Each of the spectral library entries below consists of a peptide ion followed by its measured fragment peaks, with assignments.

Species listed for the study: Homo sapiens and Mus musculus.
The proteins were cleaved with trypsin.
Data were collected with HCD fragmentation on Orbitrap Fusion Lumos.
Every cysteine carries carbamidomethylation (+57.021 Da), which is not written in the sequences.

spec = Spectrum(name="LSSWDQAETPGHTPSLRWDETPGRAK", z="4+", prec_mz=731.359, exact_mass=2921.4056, peak_list={159.092: (235, "imm. W"), 173.128: (226, "a(2)"), 178.281: 89, 183.113: (93, "b(2)-H2O"), 187.086: 48, 201.123: (229, "b(2)"), 230.113: 44, 244.093: (80, "internal DQ"), 246.124: (196, "internal SW-CO"), 270.145: (171, "b(3)-H2O"), 274.119: (178, "internal SW"), 302.114: (65, "internal WD"), 315.130: (54, "internal DQA"), 389.146: (97, "internal SWD"), 393.214: 44, 401.727: 304, 446.240: 48, 476.177: (52, "internal SSWD"), 629.374: (60, "y(6)"), 635.663: (267, "y(17)+++"), 649.869: 44, 655.567: 72, 655.871: 45, 664.383: 93, 669.346: (180, "y(18)+++"), 676.827: 63, 693.356: 55, 706.357: 74, 712.360: (76, "y(19)+++"), 722.373: 59, 736.038: (220, "y(20)+++"), 756.900: (503, "y(13)++"), 758.416: (104, "y(7)"), 767.047: 53, 771.437: 54, 772.722: 117, 773.052: 317, 778.724: (166, "y(21)+++"), 807.424: (249, "y(14)++"), 811.064: 173, 817.067: (566, "y(22)+++"), 873.424: 125, 875.953: (83, "y(15)++"), 879.094: (231, "y(23)+++"), 888.942: 50, 889.446: 66, 902.100: 77, 902.433: (154, "b(24)+++"), 904.464: (107, "y(16)++"), 908.104: (417, "y(24)+++"), 931.113: 76, 937.115: (277, "y(25)+++"), 940.447: 45, 943.985: (81, "y(17)-H2O++"), 952.990: (999, "y(17)++"), 973.531: 51, 1003.514: (340, "y(18)++"), 1059.030: (62, "y(19)-H2O++"), 1068.035: (294, "y(19)++"), 1103.554: (260, "y(20)++"), 1167.584: (69, "y(21)++"), 1225.097: (130, "y(22)++"), 1233.679: 64, 1248.624: 45})
P(correct): 99%

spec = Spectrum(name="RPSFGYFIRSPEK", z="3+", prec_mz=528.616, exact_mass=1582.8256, peak_list={143.081: 38, 147.112: (302, "y(1)"), 157.108: 49, 178.278: 67, 228.134: 65, 233.164: 63, 240.097: 28, 246.181: 82, 271.140: 83, 340.679: 28, 343.689: 52, 387.166: 42, 438.751: (48, "y(7)++"), 440.724: 45, 441.198: 33, 449.237: 95, 460.239: (35, "y(4)"), 460.273: 28, 464.744: 36, 481.259: 54, 488.260: (28, "b(4)"), 498.771: 77, 508.932: 43, 511.758: 28, 520.282: (70, "y(8)++"), 522.613: (62, "precursor-H2O+++"), 522.946: 136, 545.283: (280, "b(5)"), 553.267: 32, 554.246: 61, 562.803: (106, "b(9)++"), 573.316: 46, 573.650: 83, 583.319: 47, 592.322: 48, 599.315: (29, "y(5)-NH3"), 606.319: (124, "b(10)++"), 616.341: (81, "y(5)"), 653.315: 37, 663.335: 133, 680.351: (57, "a(6)"), 686.371: 375, 696.858: 48, 705.370: (365, "y(12)-H2O++"), 708.346: (274, "b(6)"), 710.860: (84, "b(12)-NH3++"), 711.416: (28, "y(6)-H2O"), 712.403: (42, "y(6)-NH3"), 714.370: (61, "y(12)++"), 714.871: (82, "y(12)++ M+1"), 719.367: (999, "b(12)++"), 727.880: 66, 728.375: 198, 729.425: (139, "y(6)"), 762.894: 61, 787.419: 283, 800.381: 35, 813.379: 47, 827.419: (28, "a(7)"), 855.414: (104, "b(7)"), 859.471: (35, "y(7)-NH3"), 876.494: (132, "y(7)"), 898.450: 71, 915.477: 70})
P(correct): 99%